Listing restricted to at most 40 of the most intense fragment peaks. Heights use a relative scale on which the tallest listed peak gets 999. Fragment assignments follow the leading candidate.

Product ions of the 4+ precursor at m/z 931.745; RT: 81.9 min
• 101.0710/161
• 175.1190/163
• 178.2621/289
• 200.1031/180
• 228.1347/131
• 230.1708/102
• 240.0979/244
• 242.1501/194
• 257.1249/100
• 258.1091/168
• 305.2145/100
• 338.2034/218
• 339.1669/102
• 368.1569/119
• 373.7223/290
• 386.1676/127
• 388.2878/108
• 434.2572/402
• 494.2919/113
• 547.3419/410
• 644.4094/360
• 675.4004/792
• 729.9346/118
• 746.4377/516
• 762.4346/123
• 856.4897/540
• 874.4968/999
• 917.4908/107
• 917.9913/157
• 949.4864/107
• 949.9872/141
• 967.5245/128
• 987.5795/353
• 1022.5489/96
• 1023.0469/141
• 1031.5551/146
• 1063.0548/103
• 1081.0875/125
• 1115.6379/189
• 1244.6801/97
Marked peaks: 874.4968 = b5; 675.4004 = b3; 856.4897 = y8; 746.4377 = b4; 547.3419 = b2; 434.2572 = b1; 644.4094 = y6; 987.5795 = b6; 240.0979 = int(QE-H2O); 242.1501 = int(LQ); 1115.6379 = b7; 200.1031 = int(QA); 258.1091 = int(QE); 175.1190 = y1; 101.0710 = Q immonium; 917.9913 = y14-CH4SO²⁺ 13C; 949.9872 = y14²⁺ 13C; 228.1347 = int(QV); 386.1676 = int(QEQ); 368.1569 = int(QEQ-H2O); 949.4864 = y14²⁺; 917.4908 = y14-CH4SO²⁺; 1063.0548 = y16²⁺; 305.2145 = whole tag; 257.1249 = int(QQ); 1244.6801 = b8
Sequence: [+304.2071]-ELQAQLQEQQVQVEMDM[+15.9949]SK[+304.2071]PDLTAALR
Match probability: 50%
Competing matches: [+304.2071]-ELQAQLQEQQVQVEM[+15.9949]DMSK[+304.2071]PDLTAALR (prob. 45%)
From protein: Desmin (Des, P31001) | Protein's organism: Mus musculus

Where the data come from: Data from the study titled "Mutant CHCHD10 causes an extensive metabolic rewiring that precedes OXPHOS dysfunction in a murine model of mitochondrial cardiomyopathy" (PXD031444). organism=Mus musculus. Conditions of this sample: material: heart. Cleaved with trypsin. Measured on Orbitrap Fusion Lumos (HCD).